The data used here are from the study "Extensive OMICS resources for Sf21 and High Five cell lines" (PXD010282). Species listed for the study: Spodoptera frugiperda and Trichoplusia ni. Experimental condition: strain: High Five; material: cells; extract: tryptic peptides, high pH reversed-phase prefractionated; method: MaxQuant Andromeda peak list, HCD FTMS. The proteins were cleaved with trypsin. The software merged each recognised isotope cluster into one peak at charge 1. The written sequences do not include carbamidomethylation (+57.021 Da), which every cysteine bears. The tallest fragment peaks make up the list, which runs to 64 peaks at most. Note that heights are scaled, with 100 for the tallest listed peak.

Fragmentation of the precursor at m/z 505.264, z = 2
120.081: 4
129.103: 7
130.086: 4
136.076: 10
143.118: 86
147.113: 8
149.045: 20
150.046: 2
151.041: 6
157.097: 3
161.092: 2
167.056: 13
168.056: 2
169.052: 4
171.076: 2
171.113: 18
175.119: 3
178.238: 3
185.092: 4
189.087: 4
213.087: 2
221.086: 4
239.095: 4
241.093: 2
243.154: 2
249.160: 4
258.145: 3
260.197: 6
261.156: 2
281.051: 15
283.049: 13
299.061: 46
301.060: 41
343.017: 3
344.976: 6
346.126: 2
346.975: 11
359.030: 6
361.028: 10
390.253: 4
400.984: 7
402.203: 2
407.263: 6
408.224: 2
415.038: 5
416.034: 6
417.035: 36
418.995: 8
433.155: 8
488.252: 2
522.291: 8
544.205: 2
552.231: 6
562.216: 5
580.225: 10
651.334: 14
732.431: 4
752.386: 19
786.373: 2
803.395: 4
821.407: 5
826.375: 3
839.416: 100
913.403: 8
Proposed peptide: GISTEDFIK
Match probability: 99%
Formula: C45H72N10O16; Calculated monoisotopic mass: 1008.5128 Da; Matched intensity: 46%; Neutral mass: 1008.513 Da; Order taken from the database: G1-I2
Fragment assignments: 120.081 -> imm. F, 129.103 -> y1-H2O, 130.086 -> y1-NH3, 143.118 -> a2, 147.113 -> y1, 161.092 -> ST-CO internal, 171.076 -> ST-H2O internal, 171.113 -> b2, 189.087 -> ST internal, 258.145 -> b3, 260.197 -> y2, 346.126 -> TED internal, 407.263 -> y3, 433.155 -> STED internal, 522.291 -> y4, 651.334 -> y5, 752.386 -> y6, 821.407 -> y7-H2O, 839.416 -> y7